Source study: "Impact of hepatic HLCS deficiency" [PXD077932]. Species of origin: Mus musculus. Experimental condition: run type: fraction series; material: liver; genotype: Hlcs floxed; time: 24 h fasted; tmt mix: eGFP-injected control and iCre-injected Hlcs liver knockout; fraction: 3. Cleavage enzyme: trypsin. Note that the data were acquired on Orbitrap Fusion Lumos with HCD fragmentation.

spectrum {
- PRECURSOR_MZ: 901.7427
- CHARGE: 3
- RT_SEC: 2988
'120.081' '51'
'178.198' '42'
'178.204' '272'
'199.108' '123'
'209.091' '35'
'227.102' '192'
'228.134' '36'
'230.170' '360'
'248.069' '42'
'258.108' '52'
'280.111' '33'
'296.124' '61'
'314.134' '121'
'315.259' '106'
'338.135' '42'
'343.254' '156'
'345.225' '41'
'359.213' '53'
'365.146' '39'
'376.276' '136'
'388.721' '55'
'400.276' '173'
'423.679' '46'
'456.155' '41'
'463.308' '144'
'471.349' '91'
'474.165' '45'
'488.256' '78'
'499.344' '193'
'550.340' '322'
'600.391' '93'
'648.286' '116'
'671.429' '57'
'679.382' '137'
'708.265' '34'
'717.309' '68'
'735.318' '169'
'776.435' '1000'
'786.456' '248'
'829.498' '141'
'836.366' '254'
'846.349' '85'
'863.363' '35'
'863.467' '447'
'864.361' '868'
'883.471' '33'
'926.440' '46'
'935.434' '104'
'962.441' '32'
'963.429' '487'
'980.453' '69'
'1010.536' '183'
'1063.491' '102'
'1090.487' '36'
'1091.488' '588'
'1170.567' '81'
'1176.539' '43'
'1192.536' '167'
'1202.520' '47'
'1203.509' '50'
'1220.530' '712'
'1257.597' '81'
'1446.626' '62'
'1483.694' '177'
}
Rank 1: [TMT6plex]-EEC[Carbamidomethyl]SEVQEPESC[Carbamidomethyl]FSPESSK[TMT6plex] (firm, 99%)
Formula: C106[13C]8H177N25[15N]2O44S2 | Monoisotopic mass: 2702.2093 Da | Error: -1.1 ppm | Intensity explained: 79% | Protein's organism: Mus musculus | Observed mass: 2702.206 Da
Peak identities:
  120.081 immonium F
  199.108 EP-CO internal
  209.091 EP-H2O internal
  227.102 EP internal
  228.134 VQ internal
  230.170 intact tag
  248.069 C[Carbamidomethyl]S internal
  258.108 QE internal
  296.124 PES-H2O internal
  314.134 PES internal
  359.213 b1
  376.276 y1
  388.721 y5 2+
  463.308 y2
  474.165 PESC[Carbamidomethyl] internal
  488.256 b2
  550.340 y3
  648.286 b3
  679.382 y4
  708.265 PESC[Carbamidomethyl]FS internal
  717.309 b4-H2O
  735.318 b4
  776.435 y5
  836.366 a5
  846.349 b5-H2O
  863.467 y6
  864.361 b5
  935.434 a6
  963.429 b6
  1010.536 y7
  1063.491 a7
  1091.488 b7
  1170.567 y8
  1192.536 a8
  1202.520 b8-H2O
  1203.509 b8-NH3
  1220.530 b8
  1257.597 y9
  1446.626 b10
  1483.694 y11